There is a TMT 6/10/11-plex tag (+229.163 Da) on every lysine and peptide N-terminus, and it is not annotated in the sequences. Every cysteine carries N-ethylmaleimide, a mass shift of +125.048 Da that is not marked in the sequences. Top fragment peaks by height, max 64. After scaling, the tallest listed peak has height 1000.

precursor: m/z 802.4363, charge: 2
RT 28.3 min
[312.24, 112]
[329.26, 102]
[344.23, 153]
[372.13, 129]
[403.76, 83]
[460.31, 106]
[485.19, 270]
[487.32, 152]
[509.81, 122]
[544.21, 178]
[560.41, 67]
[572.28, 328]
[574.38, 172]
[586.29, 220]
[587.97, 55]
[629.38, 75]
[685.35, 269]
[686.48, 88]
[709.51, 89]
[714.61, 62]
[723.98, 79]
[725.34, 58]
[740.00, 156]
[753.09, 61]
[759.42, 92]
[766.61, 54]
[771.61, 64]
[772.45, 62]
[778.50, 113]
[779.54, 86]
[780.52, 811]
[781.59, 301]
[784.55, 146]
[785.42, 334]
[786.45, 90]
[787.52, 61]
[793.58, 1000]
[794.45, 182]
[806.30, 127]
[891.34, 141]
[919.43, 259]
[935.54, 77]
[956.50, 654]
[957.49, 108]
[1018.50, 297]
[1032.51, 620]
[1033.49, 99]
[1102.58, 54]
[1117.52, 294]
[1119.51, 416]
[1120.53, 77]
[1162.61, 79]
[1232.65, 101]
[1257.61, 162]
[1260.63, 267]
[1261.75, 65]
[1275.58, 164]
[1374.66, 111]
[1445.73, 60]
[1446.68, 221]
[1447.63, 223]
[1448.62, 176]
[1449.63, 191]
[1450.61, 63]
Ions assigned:
793.58	precursor-H2O^2
1032.51	y10
572.28	b2
1018.50	b6
1117.52	b7
685.35	y7
1260.63	y11
919.43	b5
586.29	y6
544.21	a2
1275.58	b9
1257.61	b9-H2O
344.23	b1
487.32	y5
891.34	a5
806.30	b4
509.81	b6^2
329.26	y3
1033.49	y10 M+1
686.48	y7 M+1
935.54	y9
1261.75	y11 M+1
587.97	b8^2
Peptide: NCPHIVVGTPGR (prob. 0.99)
Modifications: only the fixed ones | Elemental formula: C67[13C]4H115N20[15N]O19S | Matched intensity: 45% | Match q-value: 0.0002 | Taxon: Mus musculus | Neutral mass: 1602.858 Da

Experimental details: The sample analysed here came from Mus musculus. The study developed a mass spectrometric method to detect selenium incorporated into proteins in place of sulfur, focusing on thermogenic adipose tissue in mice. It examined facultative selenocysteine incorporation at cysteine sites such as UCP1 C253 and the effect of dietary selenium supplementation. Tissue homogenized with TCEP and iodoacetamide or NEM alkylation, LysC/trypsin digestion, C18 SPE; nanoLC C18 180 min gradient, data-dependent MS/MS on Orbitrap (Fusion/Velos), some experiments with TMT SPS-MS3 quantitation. Digest: trypsin. Acquisition: CID on LTQ Orbitrap Velos. Fragments were measured at unit resolution, so match them within 0.5 m/z.